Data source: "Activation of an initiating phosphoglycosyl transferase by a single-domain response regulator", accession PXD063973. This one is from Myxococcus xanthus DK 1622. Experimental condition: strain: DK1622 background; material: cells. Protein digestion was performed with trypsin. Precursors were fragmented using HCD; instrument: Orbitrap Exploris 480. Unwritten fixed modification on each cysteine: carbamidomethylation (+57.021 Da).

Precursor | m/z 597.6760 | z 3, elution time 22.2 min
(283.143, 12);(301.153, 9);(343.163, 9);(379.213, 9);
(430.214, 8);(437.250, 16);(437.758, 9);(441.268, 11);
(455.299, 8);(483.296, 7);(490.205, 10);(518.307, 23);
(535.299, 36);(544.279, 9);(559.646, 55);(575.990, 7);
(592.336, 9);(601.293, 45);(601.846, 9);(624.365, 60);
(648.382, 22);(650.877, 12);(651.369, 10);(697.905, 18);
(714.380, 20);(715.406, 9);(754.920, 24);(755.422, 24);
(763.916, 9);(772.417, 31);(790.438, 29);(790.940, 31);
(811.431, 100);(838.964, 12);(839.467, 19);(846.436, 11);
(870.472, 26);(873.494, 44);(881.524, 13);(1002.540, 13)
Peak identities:
y5: 601.293
y5++: 301.153
y6: 714.380
y7: 811.431
b8: 881.524
b8++: 441.268
Top hit: ALKQQLQAVPLPEEAR 90%
Mods: none
Molecular formula: C79H135N23O24
Precursor mass error: +0.6 ppm
Matched intensity: 24%
Backbone bonds with an ion: 4 of 15
Protein match: Glyoxalase (MXAN_2224, Q1DA78)
Position in protein: 228-243
Protein's organism: Myxococcus xanthus
Precursor neutral mass: 1790.006 Da
Order taken from the database: A1-A8, P12-R16
Probably co-isolated: VM(ox)NEVAKEPQLGVFGR, charge 3, m/z 597.31; its peaks: y3 379.213, y5 535.299, y6 648.382, y8 873.494, y9 1002.540